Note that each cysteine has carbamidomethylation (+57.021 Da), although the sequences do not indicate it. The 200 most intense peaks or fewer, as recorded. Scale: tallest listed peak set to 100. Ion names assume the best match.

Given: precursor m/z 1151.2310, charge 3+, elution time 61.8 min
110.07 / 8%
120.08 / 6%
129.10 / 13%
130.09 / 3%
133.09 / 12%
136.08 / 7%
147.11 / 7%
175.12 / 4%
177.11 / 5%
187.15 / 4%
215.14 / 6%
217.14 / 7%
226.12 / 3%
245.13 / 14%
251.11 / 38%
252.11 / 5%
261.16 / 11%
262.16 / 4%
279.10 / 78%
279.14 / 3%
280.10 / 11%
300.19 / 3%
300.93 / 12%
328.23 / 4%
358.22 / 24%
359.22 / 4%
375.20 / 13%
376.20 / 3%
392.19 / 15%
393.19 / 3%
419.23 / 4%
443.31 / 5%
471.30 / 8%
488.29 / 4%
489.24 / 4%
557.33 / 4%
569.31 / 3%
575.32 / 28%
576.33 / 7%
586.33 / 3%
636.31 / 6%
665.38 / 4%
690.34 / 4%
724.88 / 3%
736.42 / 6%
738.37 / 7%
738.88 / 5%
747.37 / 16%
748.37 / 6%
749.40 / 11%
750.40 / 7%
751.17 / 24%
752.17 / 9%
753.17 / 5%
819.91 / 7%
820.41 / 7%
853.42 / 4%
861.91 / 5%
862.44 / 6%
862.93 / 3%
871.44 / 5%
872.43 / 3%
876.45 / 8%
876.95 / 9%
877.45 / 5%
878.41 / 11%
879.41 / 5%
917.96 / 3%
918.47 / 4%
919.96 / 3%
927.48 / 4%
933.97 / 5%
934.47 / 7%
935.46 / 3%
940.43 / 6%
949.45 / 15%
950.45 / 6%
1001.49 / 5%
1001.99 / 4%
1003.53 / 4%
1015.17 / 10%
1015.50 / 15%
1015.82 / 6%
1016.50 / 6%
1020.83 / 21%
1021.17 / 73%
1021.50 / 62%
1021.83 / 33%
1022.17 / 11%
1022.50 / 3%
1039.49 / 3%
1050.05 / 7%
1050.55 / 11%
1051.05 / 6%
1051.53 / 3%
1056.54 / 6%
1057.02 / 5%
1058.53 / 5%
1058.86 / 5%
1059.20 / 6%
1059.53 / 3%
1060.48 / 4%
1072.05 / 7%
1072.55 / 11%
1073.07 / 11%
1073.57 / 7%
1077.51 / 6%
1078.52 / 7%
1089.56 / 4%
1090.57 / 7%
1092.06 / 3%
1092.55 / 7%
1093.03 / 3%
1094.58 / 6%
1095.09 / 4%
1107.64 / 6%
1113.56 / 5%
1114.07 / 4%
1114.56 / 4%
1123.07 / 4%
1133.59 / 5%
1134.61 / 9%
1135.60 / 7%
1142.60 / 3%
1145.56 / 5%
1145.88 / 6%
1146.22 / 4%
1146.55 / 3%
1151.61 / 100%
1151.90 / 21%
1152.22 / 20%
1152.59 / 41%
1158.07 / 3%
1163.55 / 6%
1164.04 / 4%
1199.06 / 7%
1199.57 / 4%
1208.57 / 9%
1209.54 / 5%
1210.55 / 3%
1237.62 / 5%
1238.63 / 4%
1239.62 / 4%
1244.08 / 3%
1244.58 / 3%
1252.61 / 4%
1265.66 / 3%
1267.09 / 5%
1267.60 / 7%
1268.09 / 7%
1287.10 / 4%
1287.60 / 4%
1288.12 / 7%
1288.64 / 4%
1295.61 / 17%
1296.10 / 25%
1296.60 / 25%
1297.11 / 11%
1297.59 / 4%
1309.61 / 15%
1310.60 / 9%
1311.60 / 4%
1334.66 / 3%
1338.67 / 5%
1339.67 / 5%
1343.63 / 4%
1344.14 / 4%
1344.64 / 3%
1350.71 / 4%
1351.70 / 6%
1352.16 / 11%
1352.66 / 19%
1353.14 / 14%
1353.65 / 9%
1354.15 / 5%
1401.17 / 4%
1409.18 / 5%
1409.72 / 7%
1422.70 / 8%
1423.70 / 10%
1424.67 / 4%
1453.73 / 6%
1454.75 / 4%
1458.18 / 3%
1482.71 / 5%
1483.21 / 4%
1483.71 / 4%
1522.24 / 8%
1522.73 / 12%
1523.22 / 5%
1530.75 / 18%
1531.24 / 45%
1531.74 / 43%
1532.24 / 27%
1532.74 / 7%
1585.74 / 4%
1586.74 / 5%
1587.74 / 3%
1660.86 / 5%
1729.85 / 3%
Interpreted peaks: 147.11 = y1 +K, 261.16 = y2 +N, 375.20 = y3 +N, 488.29 = y4 +L, 575.32 = y5 +S, 747.37 = y7 +GD, 878.41 = y8 +M, 949.45 = y9 +A, 1077.51 = y10 +Q, 1208.57 = y11 +M, 1309.61 = y12 +T, 1422.70 = y13 +L, 1585.74 = y14 +Y, 861.91 = y15^2+ +H, 1267.09 = y23^2+, 1295.61 = y24^2+ +G, 1352.16 = y25^2+ +I, 1530.75 = y28^2+ +PFL, 1020.83 = y28^3+, 1058.53 = y29^3+ +I, 279.10 = b2 +DY, 392.19 = b3 +I, 489.24 = b4 +P, 636.31 = b5 +F, 749.40 = b6 +L, 1729.85 = b16, 933.97 = b17^2+ +H, 1072.05 = b19^2+ +YL, 1482.71 = b27^2+, 129.10 = y1-H2O, 130.09 = y1-NH3, 1060.48 = y10-NH3, 1287.10 = y24-NH3^2+, 1343.63 = y25-NH3^2+, 1522.24 = y28-NH3^2+, 1113.56 = b20-H2O^2+, 251.11 = a2, 1145.56 = prec-NH3^3+, 358.22 = int. IPF, 471.30 = int. IPFL, 110.07 = imm(H), 120.08 = imm(F), 136.08 = imm(Y), 252.11 = a2 isotope, 280.10 = b2 isotope, 359.22 = int. IPF isotope, 393.19 = b3 isotope, 576.33 = y5 isotope, 750.40 = b6 isotope, 879.41 = y8 isotope, 934.47 = b17^2+ isotope, 950.45 = y9 isotope, 1021.17 = y28^3+ isotope, 1021.50 = y28^3+ 2nd isotope, 1021.83 = y28^3+ 3rd isotope, 1072.55 = b19^2+ isotope, 1078.52 = y10 isotope, 1114.07 = b20-H2O^2+ isotope, 1114.56 = b20-H2O^2+ 2nd isotope, 1267.60 = y23^2+ isotope, 1268.09 = y23^2+ 2nd isotope, 1287.60 = y24-NH3^2+ isotope, 1296.10 = y24^2+ isotope, 1296.60 = y24^2+ 2nd isotope, 1297.11 = y24^2+ 3rd isotope, 1310.60 = y12 isotope, 1311.60 = y12 2nd isotope, 1344.14 = y25-NH3^2+ isotope, 1344.64 = y25-NH3^2+ 2nd isotope, 1352.66 = y25^2+ isotope, 1423.70 = y13 isotope, 1483.21 = b27^2+ isotope, 1483.71 = b27^2+ 2nd isotope, 1522.73 = y28-NH3^2+ isotope, 1523.22 = y28-NH3^2+ 2nd isotope, 1531.24 = y28^2+ isotope, 1531.74 = y28^2+ 2nd isotope, 1532.24 = y28^2+ 3rd isotope, 1586.74 = y14 isotope, 1587.74 = y14 2nd isotope
Possible sequences:
1) DYIPFLIGHAGTESLDHYLTMQAMGDSLNNK (secure, 99%)
Elemental formula: C152H231N39O49S2
Precursor error: +14.1 ppm
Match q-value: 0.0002
Stretches of unproven order: D1-Y2, H9-D16, G25-D26

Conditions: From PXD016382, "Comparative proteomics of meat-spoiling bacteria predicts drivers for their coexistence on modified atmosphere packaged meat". Sample details: material: bacterial cells; medium: meat simulation medium; time: exponential growth phase. Peptides were generated by digestion with trypsin. The measurements used Q Exactive HF-X as the mass spectrometer and HCD for fragmentation.